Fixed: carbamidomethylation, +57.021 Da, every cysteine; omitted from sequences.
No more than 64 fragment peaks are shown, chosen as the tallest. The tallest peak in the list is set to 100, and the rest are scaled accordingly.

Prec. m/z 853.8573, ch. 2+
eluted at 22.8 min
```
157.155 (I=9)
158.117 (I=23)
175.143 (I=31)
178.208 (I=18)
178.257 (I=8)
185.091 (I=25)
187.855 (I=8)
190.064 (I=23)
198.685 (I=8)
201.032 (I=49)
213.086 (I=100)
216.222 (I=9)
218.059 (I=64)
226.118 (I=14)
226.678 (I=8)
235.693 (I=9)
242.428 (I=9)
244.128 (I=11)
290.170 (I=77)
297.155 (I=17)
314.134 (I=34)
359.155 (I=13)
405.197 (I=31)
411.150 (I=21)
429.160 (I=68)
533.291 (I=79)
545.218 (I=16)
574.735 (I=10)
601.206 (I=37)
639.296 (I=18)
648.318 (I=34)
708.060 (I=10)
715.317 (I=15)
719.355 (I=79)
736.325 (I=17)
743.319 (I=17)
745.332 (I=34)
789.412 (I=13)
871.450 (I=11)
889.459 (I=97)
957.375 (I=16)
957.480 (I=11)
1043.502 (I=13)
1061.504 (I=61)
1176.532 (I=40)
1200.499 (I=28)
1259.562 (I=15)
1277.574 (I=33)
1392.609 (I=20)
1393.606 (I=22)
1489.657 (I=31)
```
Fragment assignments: nothing assigned
Best hit: none found
Neutral mass: 1705.700 Da

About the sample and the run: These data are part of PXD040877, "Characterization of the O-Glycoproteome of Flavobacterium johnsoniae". The material is from Flavobacterium johnsoniae UW101. Sample details: strain: UW101; material: soluble fraction; extract: SDS-PAGE gel bands, trypsin digest. The protein sample was treated with trypsin for digestion. Tandem mass spectra were obtained on Orbitrap Fusion Lumos.